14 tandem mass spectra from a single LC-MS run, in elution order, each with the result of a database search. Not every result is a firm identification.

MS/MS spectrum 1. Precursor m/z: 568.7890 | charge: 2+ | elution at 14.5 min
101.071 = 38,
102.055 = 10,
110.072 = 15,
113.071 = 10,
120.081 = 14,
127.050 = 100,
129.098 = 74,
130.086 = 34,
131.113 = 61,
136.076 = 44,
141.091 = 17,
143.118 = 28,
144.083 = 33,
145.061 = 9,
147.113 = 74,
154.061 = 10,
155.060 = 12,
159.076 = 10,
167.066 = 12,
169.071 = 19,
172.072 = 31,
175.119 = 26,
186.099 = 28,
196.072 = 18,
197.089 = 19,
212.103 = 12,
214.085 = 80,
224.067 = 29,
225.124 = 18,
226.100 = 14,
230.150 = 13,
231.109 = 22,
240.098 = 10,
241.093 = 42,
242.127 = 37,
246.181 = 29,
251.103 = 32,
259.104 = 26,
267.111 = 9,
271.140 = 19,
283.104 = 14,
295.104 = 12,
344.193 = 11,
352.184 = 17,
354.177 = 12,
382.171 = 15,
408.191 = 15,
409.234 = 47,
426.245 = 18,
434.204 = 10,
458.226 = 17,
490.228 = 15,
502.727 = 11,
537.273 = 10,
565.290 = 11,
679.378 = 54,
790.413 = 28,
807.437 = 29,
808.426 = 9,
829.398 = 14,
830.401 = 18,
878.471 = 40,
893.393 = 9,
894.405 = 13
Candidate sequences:
1) [+57.0215]-NSAQGNVYVK - 85%
Bond coverage: 6 of 9
Peak annotations: 101.071 is imm. Q, 130.086 is y1-NH3, 136.076 is imm. Y, 147.113 is y1, 172.072 is b1, 231.109 is a2, 241.093 is b2-H2O, 246.181 is y2, 259.104 is b2, 271.140 is internal GNV, 434.204 is internal GNVY, 679.378 is y6, 790.413 is y7-NH3, 807.437 is y7, 878.471 is y8

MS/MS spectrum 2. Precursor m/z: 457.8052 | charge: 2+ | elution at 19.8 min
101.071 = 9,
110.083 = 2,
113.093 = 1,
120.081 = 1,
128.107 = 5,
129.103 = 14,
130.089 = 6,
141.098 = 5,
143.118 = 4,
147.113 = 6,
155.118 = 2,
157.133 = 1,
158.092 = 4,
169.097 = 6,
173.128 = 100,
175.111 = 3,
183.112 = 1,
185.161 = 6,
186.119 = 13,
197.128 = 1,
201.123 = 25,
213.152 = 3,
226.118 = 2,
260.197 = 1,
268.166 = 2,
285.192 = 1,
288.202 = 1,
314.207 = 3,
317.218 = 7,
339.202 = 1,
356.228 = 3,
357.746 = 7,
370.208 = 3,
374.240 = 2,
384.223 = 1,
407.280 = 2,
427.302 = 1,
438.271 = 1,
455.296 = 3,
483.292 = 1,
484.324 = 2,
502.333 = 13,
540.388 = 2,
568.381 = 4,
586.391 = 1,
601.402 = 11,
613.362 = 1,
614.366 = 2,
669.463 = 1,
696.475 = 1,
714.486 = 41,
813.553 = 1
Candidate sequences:
1) TVLVK[+57.0215]GLK - 70%
Peak annotations: 129.103 is y1-H2O, 147.113 is y1, 173.128 is a2, 183.112 is b2-H2O, 201.123 is b2, 260.197 is y2, 285.192 is internal VK[+57.0215], 314.207 is b3, 317.218 is y3, 356.228 is internal K[+57.0215]GL, 357.746 is y6(2+), 407.280 is y7(2+), 455.296 is internal LVK[+57.0215]G, 484.324 is y4-H2O, 502.333 is y4, 601.402 is y5, 714.486 is y6, 813.553 is y7

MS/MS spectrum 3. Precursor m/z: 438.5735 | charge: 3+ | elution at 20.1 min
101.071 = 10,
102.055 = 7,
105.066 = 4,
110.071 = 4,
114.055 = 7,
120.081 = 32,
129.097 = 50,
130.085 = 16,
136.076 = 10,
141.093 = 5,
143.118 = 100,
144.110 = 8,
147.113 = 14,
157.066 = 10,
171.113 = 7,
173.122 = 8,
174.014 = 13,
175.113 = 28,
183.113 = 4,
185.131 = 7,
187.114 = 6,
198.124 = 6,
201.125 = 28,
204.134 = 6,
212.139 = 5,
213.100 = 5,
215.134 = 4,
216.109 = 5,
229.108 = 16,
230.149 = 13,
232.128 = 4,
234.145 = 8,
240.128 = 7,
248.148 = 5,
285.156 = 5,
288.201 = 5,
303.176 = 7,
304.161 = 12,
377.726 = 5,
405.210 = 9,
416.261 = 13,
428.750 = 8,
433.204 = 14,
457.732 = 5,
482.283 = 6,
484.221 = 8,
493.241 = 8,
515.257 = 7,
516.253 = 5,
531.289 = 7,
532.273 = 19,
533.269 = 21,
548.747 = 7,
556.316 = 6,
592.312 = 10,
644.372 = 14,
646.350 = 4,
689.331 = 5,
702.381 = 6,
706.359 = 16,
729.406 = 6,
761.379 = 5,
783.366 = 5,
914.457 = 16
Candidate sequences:
1) [+57.0215]-ITKPDGIVEER - 65%
2) ITK[+57.0215]PDGIVEER - 5%
Peak annotations (best match): 102.055 is imm. E, 143.118 is a1, 171.113 is b1, 304.161 is y2, 433.204 is y3, 457.732 is y8(2+), 532.273 is y4, 702.381 is y6, 914.457 is y8

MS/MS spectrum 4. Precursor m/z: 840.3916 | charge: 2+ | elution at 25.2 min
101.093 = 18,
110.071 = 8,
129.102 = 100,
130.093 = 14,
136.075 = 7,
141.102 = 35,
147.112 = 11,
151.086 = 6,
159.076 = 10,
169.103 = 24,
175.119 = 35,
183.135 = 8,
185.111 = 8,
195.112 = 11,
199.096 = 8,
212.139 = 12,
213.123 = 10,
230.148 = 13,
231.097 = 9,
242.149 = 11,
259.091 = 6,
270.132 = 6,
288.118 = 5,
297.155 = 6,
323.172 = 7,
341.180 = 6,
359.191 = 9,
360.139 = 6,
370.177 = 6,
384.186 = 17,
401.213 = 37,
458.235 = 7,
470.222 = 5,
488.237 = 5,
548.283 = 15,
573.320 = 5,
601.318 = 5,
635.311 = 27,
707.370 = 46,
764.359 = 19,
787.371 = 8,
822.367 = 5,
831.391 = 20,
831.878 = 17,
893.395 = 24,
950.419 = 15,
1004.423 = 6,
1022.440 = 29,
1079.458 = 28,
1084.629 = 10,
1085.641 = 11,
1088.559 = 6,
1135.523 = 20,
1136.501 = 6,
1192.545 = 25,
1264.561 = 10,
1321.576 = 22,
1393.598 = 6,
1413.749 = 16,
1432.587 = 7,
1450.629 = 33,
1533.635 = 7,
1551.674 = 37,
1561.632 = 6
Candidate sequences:
1) KTEELE[+57.0215]EESFPER - 60%
2) KTEELEE[+57.0215]ESFPER - 15%
Peak annotations (best match): 175.119 is y1, 212.139 is b2-H2O, 213.123 is b2-NH3, 230.148 is b2, 231.097 is internal TE, 259.091 is internal EE, 341.180 is b3-H2O, 359.191 is b3, 360.139 is internal TEE, 384.186 is y3-NH3, 401.213 is y3, 470.222 is b4-H2O, 488.237 is b4, 548.283 is y4, 573.320 is a5, 601.318 is b5, 635.311 is y5, 764.359 is y6, 787.371 is b6, 831.391 is parent-H2O(2+), 831.878 is parent-NH3(2+), 893.395 is y7, 1079.458 is y8, 1192.545 is y9, 1321.576 is y10, 1450.629 is y11, 1551.674 is y12

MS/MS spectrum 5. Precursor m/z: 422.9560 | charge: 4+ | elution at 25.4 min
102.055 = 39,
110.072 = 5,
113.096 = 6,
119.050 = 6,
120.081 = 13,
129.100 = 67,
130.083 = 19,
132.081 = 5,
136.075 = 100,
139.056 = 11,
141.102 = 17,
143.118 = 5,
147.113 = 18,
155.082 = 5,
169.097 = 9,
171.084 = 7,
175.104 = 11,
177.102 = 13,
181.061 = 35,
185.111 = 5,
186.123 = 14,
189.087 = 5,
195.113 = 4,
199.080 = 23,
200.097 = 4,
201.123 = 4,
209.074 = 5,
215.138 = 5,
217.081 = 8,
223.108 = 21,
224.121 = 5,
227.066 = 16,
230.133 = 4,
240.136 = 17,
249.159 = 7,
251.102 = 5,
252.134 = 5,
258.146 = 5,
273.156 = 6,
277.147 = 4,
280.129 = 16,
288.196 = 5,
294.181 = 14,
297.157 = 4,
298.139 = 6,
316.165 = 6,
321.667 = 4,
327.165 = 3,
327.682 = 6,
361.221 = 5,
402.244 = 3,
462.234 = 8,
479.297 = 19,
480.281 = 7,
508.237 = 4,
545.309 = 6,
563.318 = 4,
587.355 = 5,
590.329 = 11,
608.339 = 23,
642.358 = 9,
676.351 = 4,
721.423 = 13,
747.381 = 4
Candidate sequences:
1) EDSEKESYLEK[+57.0215]FK - 40%
Peak annotations: 102.055 is a1, 120.081 is imm. F, 136.075 is imm. Y, 147.113 is y1, 217.081 is a2, 227.066 is b2-H2O, 294.181 is y2, 462.234 is internal EK[+57.0215]F, 479.297 is y3, 508.237 is internal KESY, 590.329 is y4-H2O, 608.339 is y4, 721.423 is y5

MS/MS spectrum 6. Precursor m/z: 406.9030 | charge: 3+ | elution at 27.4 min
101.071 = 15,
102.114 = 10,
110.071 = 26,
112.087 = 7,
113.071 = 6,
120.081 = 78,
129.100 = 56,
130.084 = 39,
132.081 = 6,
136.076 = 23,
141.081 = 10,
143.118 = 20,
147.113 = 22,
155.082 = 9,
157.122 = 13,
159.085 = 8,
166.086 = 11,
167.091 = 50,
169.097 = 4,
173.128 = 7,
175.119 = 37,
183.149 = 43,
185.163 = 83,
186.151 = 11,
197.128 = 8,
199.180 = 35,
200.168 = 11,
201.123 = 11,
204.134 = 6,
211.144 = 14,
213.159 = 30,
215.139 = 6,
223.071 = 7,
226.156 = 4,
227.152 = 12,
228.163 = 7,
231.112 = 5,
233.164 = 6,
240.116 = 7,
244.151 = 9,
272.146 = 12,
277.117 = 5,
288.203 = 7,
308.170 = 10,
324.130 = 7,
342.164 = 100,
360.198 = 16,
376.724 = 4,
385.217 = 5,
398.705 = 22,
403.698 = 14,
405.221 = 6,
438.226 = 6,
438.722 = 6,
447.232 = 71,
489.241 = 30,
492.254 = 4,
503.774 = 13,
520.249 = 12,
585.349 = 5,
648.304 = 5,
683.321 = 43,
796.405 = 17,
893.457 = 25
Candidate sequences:
1) VLIPIH[+57.0215]EANR - 75%
Peak annotations: 110.071 is imm. H, 112.087 is imm. R-NH3, 175.119 is y1, 183.149 is internal IP-CO, 185.163 is a2, 211.144 is internal IP, 213.159 is b2, 308.170 is internal IH[+57.0215], 324.130 is internal H[+57.0215]E, 342.164 is y5(2+), 360.198 is y3, 398.705 is y6(2+), 405.221 is internal PIH[+57.0215], 438.226 is y7-H2O(2+), 438.722 is y7-NH3(2+), 447.232 is y7(2+), 489.241 is y4, 503.774 is y8(2+), 683.321 is y5, 796.405 is y6, 893.457 is y7

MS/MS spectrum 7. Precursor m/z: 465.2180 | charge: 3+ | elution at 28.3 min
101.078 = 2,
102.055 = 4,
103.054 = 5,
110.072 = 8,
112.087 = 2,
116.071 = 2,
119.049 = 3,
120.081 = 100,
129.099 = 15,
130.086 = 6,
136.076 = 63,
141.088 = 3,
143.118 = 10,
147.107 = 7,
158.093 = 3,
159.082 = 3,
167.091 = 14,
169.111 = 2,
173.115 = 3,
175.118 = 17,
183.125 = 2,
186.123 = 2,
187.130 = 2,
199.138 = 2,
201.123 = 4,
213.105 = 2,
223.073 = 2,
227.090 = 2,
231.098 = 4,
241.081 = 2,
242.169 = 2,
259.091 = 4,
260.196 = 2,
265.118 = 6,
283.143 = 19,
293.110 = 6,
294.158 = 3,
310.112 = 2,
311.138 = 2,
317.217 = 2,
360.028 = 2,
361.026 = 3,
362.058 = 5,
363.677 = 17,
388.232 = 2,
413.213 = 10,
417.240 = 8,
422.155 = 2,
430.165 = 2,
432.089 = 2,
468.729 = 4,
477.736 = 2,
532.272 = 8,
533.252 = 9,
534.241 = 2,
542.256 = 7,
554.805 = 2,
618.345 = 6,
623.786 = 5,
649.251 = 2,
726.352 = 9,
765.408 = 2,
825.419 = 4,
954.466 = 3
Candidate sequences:
1) FYEEVH[+57.0215]DLER - 75%
Peak annotations: 102.055 is imm. E, 110.072 is imm. H, 112.087 is imm. R-NH3, 120.081 is imm. F, 136.076 is imm. Y, 158.093 is y1-NH3, 175.118 is y1, 231.098 is internal EE-CO, 241.081 is internal EE-H2O, 259.091 is internal EE, 265.118 is internal YE-CO, 283.143 is a2, 293.110 is internal YE, 310.112 is internal H[+57.0215]D, 311.138 is b2, 363.677 is y5(2+), 413.213 is y6(2+), 417.240 is y3, 422.155 is internal YEE, 468.729 is y7-H2O(2+), 477.736 is y7(2+), 532.272 is y4, 533.252 is y8-H2O(2+), 542.256 is y8(2+), 623.786 is y9(2+), 726.352 is y5, 825.419 is y6, 954.466 is y7

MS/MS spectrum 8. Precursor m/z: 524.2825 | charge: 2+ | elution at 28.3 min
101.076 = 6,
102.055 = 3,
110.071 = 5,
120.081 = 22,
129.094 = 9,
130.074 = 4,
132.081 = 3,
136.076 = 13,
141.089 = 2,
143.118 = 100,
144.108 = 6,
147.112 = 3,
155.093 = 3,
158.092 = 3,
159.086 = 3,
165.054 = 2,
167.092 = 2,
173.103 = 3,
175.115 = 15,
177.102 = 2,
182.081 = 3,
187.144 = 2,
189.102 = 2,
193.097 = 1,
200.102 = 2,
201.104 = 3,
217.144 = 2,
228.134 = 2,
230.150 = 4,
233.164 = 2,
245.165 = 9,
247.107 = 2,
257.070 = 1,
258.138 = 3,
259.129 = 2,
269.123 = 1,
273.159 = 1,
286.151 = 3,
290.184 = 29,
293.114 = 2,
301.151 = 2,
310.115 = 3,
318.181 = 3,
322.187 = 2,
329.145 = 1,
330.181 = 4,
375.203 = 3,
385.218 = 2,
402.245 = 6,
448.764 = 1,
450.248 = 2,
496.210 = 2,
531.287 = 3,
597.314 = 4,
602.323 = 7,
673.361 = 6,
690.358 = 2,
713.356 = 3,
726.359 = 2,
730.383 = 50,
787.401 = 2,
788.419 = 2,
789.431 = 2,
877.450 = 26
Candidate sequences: no confident match

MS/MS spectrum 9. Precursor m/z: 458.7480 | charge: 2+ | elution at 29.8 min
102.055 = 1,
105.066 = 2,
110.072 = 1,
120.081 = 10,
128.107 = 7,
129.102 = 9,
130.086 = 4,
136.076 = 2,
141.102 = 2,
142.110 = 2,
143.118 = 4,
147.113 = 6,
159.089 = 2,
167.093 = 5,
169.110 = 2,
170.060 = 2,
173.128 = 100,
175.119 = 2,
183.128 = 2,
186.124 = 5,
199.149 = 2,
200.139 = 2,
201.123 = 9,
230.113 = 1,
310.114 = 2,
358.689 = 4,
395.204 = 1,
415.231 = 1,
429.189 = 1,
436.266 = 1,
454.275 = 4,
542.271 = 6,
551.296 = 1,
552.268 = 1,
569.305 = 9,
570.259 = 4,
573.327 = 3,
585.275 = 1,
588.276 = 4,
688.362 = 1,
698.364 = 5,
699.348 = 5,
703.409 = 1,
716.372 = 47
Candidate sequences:
1) SIFDH[+57.0215]IK - 75%
Peak annotations: 110.072 is imm. H, 120.081 is imm. F, 129.102 is y1-H2O, 130.086 is y1-NH3, 147.113 is y1, 173.128 is a2, 201.123 is b2, 310.114 is internal DH[+57.0215], 358.689 is y5(2+), 415.231 is y6(2+), 436.266 is y3-H2O, 454.275 is y3, 551.296 is y4-H2O, 569.305 is y4, 698.364 is y5-H2O, 699.348 is y5-NH3, 716.372 is y5

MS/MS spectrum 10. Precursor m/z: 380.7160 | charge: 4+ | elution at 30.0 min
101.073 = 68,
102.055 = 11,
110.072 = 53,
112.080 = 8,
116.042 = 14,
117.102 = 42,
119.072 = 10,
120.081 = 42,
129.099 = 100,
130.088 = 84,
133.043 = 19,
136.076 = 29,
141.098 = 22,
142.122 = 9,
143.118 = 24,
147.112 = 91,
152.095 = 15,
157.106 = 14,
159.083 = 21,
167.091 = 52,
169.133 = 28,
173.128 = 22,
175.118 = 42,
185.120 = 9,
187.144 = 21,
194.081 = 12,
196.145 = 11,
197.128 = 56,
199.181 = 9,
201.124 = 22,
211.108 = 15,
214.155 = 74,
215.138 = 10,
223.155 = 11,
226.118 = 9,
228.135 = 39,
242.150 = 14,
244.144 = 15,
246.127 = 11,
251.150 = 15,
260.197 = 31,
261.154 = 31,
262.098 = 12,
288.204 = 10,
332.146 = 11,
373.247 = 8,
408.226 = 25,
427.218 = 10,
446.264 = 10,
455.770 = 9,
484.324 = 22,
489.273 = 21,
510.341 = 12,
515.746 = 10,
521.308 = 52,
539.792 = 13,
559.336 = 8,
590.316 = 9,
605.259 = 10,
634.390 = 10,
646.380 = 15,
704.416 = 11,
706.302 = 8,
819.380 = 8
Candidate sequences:
1) VQLTTC[+57.0215]IH[+57.0215]HIIK - 70%
Peak annotations: 110.072 is imm. H, 130.088 is y1-NH3, 133.043 is imm. C(cam), 147.112 is y1, 187.144 is y3(2+), 211.108 is b2-NH3, 228.135 is b2, 260.197 is y2, 489.273 is y7(2+), 510.341 is y4, 539.792 is y8(2+), 590.316 is y9(2+), 605.259 is internal C[+57.0215]IH[+57.0215]H, 704.416 is y5

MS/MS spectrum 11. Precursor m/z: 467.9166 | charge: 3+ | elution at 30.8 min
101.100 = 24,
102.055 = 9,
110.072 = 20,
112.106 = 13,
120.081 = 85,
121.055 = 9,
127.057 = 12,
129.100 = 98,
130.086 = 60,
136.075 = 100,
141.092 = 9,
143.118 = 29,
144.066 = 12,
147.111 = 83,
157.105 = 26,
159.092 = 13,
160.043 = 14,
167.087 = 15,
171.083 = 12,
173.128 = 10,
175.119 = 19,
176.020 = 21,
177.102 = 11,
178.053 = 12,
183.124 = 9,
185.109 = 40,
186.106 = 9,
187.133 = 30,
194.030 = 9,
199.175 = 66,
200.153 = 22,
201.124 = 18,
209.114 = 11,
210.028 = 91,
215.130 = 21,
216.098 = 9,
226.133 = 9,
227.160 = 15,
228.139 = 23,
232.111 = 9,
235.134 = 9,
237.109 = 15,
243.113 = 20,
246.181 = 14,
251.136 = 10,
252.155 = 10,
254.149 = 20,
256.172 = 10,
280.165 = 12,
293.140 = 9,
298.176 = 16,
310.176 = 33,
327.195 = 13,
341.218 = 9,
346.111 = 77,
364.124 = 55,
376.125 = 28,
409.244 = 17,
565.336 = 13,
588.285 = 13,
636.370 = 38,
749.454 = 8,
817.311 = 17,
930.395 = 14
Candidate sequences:
1) LISSDGH[+57.0215]EFIVK - 25%
2) [+57.0215]-LISSDGHEFIVK - 5%
3) LISSDGHE[+57.0215]FIVK - 5%
Peak annotations (best match): 102.055 is imm. E, 110.072 is imm. H, 120.081 is imm. F, 130.086 is y1-NH3, 147.111 is y1, 246.181 is y2, 588.285 is y10(2+)

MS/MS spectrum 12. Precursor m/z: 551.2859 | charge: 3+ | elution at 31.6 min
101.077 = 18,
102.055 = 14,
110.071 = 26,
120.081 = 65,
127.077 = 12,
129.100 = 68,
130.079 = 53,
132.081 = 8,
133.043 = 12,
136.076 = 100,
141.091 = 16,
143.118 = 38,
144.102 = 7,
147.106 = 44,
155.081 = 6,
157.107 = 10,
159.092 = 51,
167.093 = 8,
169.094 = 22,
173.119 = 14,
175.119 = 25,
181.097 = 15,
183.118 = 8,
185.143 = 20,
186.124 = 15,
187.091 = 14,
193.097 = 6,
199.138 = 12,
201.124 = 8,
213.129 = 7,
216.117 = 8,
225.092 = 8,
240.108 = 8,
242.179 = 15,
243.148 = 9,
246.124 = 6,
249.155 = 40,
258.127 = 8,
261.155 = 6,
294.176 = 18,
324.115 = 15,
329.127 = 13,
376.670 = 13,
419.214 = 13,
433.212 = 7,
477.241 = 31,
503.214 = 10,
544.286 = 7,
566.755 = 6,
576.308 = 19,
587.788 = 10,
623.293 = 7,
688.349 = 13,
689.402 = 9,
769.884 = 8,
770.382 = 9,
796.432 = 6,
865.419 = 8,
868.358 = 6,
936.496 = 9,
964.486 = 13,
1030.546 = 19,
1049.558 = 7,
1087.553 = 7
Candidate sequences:
1) IYC[+57.0215]KPH[+57.0215]FNQLFK - 70%
Peak annotations: 110.071 is imm. H, 120.081 is imm. F, 133.043 is imm. C(cam), 136.076 is imm. Y, 249.155 is a2, 294.176 is y2, 544.286 is y8(2+), 623.293 is b9(2+), 688.349 is y10(2+), 769.884 is y11(2+), 770.382 is y11(2+) M+1, 796.432 is y6, 1087.553 is y8

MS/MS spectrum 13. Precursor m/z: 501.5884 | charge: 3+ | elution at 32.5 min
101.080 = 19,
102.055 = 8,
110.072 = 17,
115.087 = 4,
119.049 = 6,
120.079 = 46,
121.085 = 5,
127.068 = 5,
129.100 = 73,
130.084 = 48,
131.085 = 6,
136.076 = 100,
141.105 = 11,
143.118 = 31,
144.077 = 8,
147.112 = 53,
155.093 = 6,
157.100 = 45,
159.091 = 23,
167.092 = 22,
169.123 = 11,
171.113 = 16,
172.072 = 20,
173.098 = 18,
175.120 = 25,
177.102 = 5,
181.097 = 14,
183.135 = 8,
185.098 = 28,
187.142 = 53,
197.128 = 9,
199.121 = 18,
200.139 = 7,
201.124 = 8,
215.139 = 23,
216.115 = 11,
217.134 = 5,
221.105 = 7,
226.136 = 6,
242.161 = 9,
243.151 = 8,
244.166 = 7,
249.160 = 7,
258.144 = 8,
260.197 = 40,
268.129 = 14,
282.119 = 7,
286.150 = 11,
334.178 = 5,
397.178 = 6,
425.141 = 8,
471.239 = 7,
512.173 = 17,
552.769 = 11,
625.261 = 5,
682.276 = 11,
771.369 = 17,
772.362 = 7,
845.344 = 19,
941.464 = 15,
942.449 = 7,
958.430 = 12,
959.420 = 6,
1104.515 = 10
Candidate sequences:
1) SPTLYGISH[+57.0215]DDLK - 30%
Peak annotations: 110.072 is imm. H, 130.084 is y1-NH3, 136.076 is imm. Y, 147.112 is y1, 258.144 is a3, 260.197 is y2, 268.129 is b3-H2O, 334.178 is internal LYG, 425.141 is internal H[+57.0215]DD, 471.239 is y8(2+), 512.173 is internal SH[+57.0215]DD, 552.769 is y9(2+), 771.369 is y6, 941.464 is y8, 1104.515 is y9

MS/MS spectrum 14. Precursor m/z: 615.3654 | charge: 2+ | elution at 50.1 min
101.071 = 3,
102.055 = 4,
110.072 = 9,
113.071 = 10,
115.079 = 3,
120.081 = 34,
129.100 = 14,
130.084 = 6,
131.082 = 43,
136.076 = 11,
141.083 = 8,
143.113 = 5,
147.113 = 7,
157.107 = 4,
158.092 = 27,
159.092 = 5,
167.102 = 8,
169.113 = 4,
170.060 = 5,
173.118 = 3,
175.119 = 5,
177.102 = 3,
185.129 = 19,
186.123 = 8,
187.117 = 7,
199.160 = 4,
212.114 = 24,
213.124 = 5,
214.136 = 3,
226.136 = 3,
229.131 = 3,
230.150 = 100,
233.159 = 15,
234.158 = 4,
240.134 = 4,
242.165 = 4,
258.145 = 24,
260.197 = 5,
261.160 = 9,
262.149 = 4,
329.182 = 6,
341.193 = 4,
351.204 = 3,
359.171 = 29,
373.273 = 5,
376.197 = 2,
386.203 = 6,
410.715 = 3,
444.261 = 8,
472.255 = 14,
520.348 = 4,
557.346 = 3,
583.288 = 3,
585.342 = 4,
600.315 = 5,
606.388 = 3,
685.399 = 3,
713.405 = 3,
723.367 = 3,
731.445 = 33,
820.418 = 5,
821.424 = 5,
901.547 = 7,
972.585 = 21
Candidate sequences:
1) [+57.0215]-TVAGIPNFILK - 70%
Peak annotations: 120.081 is imm. F, 130.084 is y1-NH3, 131.082 is a1, 147.113 is y1, 230.150 is a2, 240.134 is b2-H2O, 258.145 is b2, 260.197 is y2, 261.160 is internal FI, 329.182 is b3, 359.171 is internal PNF, 386.203 is b4, 472.255 is internal IPNF, 520.348 is y4, 585.342 is internal PNFIL, 731.445 is y6, 901.547 is y8, 972.585 is y9

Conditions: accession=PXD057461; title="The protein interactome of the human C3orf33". The sample was obtained from Homo sapiens. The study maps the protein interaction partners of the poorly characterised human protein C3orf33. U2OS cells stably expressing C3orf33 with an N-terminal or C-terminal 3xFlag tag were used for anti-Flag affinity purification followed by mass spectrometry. Sample conditions: strain: U2OS; material: cells; genotype: stable expression of 3xFlag-tagged C3orf33; treatment: anti-Flag affinity purification; medium: DMEM high glucose with 10% FBS; extract: anti-Flag bead eluate (3xFlag peptide competition). Proteolytic enzyme: trypsin. Acquisition instrument: Q Exactive.